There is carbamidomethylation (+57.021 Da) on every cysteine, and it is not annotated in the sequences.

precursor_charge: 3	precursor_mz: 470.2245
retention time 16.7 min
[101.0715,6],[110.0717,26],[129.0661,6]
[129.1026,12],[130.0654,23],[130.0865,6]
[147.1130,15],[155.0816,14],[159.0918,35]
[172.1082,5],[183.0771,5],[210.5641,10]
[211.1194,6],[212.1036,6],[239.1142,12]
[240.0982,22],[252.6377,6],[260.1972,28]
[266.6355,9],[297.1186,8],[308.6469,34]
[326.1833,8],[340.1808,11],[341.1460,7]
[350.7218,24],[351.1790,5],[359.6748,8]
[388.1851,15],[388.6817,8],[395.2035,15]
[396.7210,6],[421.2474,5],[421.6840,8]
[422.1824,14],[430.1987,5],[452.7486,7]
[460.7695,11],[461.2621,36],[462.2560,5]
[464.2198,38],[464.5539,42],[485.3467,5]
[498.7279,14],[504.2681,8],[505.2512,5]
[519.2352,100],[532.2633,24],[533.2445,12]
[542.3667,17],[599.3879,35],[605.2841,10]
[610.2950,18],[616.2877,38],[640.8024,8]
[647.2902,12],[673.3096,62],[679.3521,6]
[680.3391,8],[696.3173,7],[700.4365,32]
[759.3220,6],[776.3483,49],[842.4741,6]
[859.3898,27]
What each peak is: 519.24 [y_4] | 673.31 [y_6] | 776.35 [b_7-NH3] | 464.55 [precursor-H2O+++ M+1] | 464.22 [precursor-H2O+++] | 616.29 [y_5] | 159.09 [imm(W)] | 308.65 [y_5++] | 859.39 [y_7] | 110.07 [imm(H)] | 532.26 [b_5-H2O] | 388.19 [b_7-H2O++] | 395.20 [b_4-H2O] | 498.73 [y_8++] | 422.18 [y_3] | 155.08 [int GP] | 533.24 [b_5-NH3] | 605.28 [y_10++] | 266.64 [b_5-H2O++] | 359.67 [b_6-H2O++] | 388.68 [b_7-NH3++] | 640.80 [y_11++] | 297.12 [b_3-NH3] | 421.68 [y_7-NH3++] | 101.07 [a_1] | 351.18 [int NVH] | 172.11 [a_2] | 183.08 [b_2-NH3] | 430.20 [y_7++]
Top hit: QANVHWGPPCSR (prob. 99%)
Modifications: only the fixed ones
Error: +3.6 ppm
Bonds covered: 8 of 11
Measured neutral mass: 1407.652 Da
Order not shown by the fragments: N3-V4, C10-R12

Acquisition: The sample under study is from Homo sapiens. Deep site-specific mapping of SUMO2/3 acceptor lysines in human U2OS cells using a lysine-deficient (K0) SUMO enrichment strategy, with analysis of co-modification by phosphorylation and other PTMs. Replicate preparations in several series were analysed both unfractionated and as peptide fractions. The protein sample was treated with trypsin for digestion. Fragmented by HCD.